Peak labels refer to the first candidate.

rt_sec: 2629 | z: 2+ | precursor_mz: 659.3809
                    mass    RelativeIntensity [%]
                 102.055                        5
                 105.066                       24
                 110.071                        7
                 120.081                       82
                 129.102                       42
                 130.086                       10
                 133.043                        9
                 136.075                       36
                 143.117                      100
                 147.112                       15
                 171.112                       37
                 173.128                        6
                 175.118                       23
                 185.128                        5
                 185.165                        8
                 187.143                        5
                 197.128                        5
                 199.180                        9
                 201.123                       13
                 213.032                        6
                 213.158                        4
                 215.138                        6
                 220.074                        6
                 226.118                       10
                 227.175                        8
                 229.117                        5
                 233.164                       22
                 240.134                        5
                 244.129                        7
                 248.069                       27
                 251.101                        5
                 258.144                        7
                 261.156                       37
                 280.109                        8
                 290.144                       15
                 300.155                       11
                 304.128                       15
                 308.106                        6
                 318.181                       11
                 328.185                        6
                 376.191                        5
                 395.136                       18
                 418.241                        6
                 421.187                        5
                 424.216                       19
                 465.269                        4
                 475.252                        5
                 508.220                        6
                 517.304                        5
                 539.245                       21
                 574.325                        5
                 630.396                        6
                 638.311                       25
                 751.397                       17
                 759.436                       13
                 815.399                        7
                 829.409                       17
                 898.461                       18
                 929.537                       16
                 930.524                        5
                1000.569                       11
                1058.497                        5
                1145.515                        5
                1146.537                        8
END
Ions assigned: y1 +R at 175.12, y2 +D at 290.14, y3 +K at 418.24, y4 +V at 517.30, y5 +I at 630.40, y6 +E at 759.44, y8 +GI at 929.54, y8++ at 465.27, y9 +A at 1000.57, y10++ +F at 574.33, b2 +GL at 171.11, b3 +F at 318.18, a2 at 143.12, GIE internal at 300.16, immonium E at 102.06, immonium F at 120.08
Call: GLFAGIEIVKDR (confidence 99%)
Chemical formula: C60H100N16O17
Theoretical neutral mass: 1316.7452 Da
Error: +1.5 ppm
Share of listed intensity explained: 38%
Observed mass: 1316.747 Da
Order not shown by the fragments: G1-L2, G5-I6

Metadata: Experimental condition: organism: Homo sapiens; material: dental calculus; extract: EDTA demineralization, FASP tryptic digest. Protein cleavage by trypsin. Spectra from Q Exactive HF.